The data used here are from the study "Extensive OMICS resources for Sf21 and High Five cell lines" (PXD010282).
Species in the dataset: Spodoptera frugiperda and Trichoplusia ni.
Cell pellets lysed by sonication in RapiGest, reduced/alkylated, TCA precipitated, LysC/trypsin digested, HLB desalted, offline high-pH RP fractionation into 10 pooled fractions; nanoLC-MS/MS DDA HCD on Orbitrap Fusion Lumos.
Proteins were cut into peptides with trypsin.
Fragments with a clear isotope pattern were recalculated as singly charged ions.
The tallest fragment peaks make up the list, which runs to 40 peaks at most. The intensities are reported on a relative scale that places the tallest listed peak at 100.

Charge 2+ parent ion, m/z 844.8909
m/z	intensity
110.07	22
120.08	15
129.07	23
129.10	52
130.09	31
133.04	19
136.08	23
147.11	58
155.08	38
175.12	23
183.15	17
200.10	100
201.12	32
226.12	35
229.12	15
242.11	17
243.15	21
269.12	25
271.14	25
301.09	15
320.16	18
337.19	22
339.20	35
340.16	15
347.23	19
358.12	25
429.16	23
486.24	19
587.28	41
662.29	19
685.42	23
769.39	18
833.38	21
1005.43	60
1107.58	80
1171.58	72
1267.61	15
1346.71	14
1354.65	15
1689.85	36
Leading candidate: AGAASC(+57.02)PLQM(+15.99)VSYW(+3.99)K
Match probability: 90%
Alternative assignments: none
Elemental formula: C73H113N19O23S2
Calculated mass: 1687.7698 Da
Intensity explained: 60%
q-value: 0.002
Measured neutral mass: 1687.767 Da
Stretches of unproven order: A1-G2, S5-C6, P7-Q9, M10-V11, S12-Y13
Marked peaks:
b(2): 129.07
y(1)-H2O: 129.10
y(1)-NH3: 130.09
imm. C(cam): 133.04
imm. Y: 136.08
y(1): 147.11
b(3): 200.10
a(4): 243.15
b(4): 271.14
y(2)-NH3: 320.16
y(2): 337.19
int(PLQ): 339.20
b(5)-H2O: 340.16
int(PLQM(+15.99)): 486.24
y(4): 587.28
y(6)-CH4SO: 769.39
y(6): 833.38
y(9)-CH4SO: 1107.58
y(9): 1171.58
y(10)-CH4SO: 1267.61
y(11)-CH4SO: 1354.65